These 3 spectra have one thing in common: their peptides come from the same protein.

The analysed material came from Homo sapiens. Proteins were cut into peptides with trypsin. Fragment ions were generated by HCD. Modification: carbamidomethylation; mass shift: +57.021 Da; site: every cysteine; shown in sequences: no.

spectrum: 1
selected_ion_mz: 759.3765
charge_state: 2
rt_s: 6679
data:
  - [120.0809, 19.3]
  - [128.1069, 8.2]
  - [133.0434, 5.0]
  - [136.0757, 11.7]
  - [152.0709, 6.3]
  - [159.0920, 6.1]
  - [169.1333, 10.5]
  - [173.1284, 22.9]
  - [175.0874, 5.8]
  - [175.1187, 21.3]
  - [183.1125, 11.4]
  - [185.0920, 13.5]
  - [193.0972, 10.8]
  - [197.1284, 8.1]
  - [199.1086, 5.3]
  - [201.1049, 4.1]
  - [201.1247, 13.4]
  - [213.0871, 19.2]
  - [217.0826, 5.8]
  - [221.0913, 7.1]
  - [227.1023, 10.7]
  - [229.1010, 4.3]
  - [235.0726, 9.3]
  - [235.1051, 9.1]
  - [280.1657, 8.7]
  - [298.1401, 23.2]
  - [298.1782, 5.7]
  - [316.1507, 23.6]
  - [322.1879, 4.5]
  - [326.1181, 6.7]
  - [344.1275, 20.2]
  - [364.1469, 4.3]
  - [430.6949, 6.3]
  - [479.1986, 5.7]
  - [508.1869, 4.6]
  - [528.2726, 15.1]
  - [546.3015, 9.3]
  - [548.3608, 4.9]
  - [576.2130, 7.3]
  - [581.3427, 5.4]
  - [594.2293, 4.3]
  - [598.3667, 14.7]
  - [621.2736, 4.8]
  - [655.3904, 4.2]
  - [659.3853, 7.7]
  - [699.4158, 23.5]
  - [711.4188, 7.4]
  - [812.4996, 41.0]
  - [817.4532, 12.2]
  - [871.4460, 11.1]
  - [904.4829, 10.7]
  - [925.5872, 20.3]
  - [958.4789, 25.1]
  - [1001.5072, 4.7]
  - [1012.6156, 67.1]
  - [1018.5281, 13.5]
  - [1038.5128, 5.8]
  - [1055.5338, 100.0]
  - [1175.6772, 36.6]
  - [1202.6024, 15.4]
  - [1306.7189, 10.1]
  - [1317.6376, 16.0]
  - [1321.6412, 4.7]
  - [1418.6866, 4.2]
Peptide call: VTDFPSCYLLFR (very high)
Fragment matches:
120.0809  imm(F)
133.0434  imm(C(cam))
136.0757  imm(Y)
173.1284  a2
175.1187  y1
183.1125  b2-H2O
185.0920  int PS
201.1247  b2
217.0826  int TD
298.1401  b3-H2O
316.1507  b3
322.1879  y2
508.1869  int PSCY
528.2726  y8^2
548.3608  y4
621.2736  int PSCYL
711.4188  y5
871.4460  y6
958.4789  y7
1038.5128  y8-NH3
1055.5338  y8
1202.6024  y9
1317.6376  y10
1418.6866  y11

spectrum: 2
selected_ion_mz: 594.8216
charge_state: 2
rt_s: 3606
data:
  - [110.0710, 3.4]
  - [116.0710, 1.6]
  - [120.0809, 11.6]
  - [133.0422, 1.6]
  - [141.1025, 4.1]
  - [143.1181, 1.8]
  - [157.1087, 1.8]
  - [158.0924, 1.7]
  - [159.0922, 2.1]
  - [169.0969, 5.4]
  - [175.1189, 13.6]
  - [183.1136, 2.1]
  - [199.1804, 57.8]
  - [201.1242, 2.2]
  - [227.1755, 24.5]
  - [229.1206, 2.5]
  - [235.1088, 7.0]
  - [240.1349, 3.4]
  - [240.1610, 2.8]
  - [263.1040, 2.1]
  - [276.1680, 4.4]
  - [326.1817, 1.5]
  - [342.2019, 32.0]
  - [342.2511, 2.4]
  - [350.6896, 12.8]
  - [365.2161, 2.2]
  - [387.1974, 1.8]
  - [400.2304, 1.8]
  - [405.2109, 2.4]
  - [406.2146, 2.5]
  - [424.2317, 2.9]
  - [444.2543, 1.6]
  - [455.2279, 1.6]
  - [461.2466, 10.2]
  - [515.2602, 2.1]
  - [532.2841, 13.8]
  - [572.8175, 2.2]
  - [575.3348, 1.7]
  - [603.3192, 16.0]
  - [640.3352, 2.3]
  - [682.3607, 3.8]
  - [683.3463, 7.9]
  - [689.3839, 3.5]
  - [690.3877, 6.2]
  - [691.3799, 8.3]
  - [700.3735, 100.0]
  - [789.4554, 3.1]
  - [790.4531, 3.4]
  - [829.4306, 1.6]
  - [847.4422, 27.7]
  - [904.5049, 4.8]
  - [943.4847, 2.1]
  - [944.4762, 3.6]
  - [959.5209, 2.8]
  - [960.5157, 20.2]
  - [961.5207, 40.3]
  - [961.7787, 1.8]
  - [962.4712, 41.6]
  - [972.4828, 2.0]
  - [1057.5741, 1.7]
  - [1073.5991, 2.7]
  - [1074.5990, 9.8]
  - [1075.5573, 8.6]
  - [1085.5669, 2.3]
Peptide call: ILDFPAAGSAAR (very high)
Fragment matches:
120.0809  imm(F)
141.1025  int PA-CO
157.1087  y1-H2O
158.0924  y1-NH3
169.0969  int PA
175.1189  y1
199.1804  a2
201.1242  int LD-CO
227.1755  b2
229.1206  int LD
235.1088  int DF-CO
240.1349  int PAA
263.1040  int DF
342.2019  b3
350.6896  y8^2
387.1974  y4-NH3
455.2279  int PAAGSA
461.2466  y5
515.2602  y6-NH3
532.2841  y6
603.3192  y7
682.3607  y8-H2O
683.3463  y8-NH3
700.3735  y8
829.4306  y9-H2O
847.4422  y9
943.4847  b10
962.4712  y10
1075.5573  y11

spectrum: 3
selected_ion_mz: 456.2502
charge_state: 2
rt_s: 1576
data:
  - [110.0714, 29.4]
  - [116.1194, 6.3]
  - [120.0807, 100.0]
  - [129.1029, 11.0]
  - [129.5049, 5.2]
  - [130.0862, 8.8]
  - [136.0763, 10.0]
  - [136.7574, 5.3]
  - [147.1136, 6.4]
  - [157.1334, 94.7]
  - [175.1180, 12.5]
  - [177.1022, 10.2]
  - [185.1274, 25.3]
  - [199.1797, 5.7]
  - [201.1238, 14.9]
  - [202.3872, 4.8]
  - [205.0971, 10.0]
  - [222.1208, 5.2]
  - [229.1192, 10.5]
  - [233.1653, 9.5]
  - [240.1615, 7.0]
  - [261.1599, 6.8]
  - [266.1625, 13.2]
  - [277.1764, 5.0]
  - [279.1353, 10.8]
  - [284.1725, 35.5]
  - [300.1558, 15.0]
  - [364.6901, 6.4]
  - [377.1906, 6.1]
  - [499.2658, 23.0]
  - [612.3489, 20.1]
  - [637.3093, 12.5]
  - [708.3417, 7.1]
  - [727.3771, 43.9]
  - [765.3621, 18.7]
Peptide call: ALDLSQHK (very high)
Fragment matches:
110.0714  imm(H)
129.1029  y1-H2O
130.0862  y1-NH3
147.1136  y1
157.1334  a2
185.1274  b2
201.1238  int LS
229.1192  int LD
266.1625  y2-H2O
284.1725  y2
300.1558  b3
499.2658  y4
612.3489  y5
727.3771  y6

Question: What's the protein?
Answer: Sulfhydryl oxidase 1 (QSOX1, O00391).

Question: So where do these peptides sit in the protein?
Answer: ALDLSQHK (204-211), VTDFPSCYLLFR (231-242), ILDFPAAGSAAR (541-552).

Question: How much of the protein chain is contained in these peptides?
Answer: 32 of 747 residues, which is 4%.